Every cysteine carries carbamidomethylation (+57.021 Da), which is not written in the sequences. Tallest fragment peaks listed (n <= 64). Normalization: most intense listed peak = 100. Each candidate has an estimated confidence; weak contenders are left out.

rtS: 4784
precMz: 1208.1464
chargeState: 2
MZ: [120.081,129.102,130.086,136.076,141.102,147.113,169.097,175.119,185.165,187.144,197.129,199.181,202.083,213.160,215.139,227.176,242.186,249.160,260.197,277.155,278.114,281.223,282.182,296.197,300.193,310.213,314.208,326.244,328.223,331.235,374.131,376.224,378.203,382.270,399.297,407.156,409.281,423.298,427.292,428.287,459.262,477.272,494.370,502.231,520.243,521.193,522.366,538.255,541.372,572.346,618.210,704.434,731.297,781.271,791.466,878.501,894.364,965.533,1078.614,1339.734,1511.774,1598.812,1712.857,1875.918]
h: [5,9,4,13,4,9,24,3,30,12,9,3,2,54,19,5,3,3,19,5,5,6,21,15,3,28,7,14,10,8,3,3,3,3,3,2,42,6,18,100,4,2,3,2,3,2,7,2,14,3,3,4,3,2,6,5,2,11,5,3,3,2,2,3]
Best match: VLLTIYNSGDNFLSSSYLPALK
Confidence: 0.99
Also possible: none found
Theoretical neutral mass: 2414.2733 Da; Precursor error: +2.0 ppm; Share of listed intensity explained: 88%; Bonds covered: 18 of 21; Protein match: Galactose/glucose-binding lipoprotein (mglB, Q73KK1); Residues: 327-348; Neutral mass: 2414.278 Da
Peak annotations: 147.113 y1 +K | 260.197 y2 +L | 331.235 y3 +A | 428.287 y4 +P | 541.372 y5 +L | 704.434 y6 +Y | 791.466 y7 +S | 878.501 y8 +S | 965.533 y9 +S | 1078.614 y10 +L | 1339.734 y12 +NF | 1511.774 y14 +GD | 1598.812 y15 +S | 1712.857 y16 +N | 1875.918 y17 +Y | 213.160 b2 +VL | 326.244 b3 +L | 427.292 b4 +T | 129.102 y1-18 | 130.086 y1-17 | 242.186 y2-18 | 314.208 y3-17 | 409.281 b4-18 | 522.366 b5-18 | 185.165 a2 | 399.297 a4 | 141.102 internal PA-28 | 169.097 internal PA | 187.144 internal LT-28 | 197.129 internal LT-18 | 199.181 internal LL-28 | 202.083 internal NS | 215.139 internal LT | 227.176 internal LL | 249.160 internal IY-28 | 277.155 internal IY | 278.114 internal YN | 282.182 internal LPA | 310.213 internal LLT-18 | 328.223 internal LLT | 374.131 internal NSGD | 378.203 internal TIY | 120.081 Imm-F | 136.076 Imm-Y

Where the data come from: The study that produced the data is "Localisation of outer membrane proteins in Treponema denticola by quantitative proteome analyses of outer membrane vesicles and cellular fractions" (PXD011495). Sample organism: Treponema denticola ATCC 35405. Recorded for this sample: strain: ATCC 35405. Proteins were proteolysed with trypsin. Fragmentation by HCD; spectra measured on Q Exactive.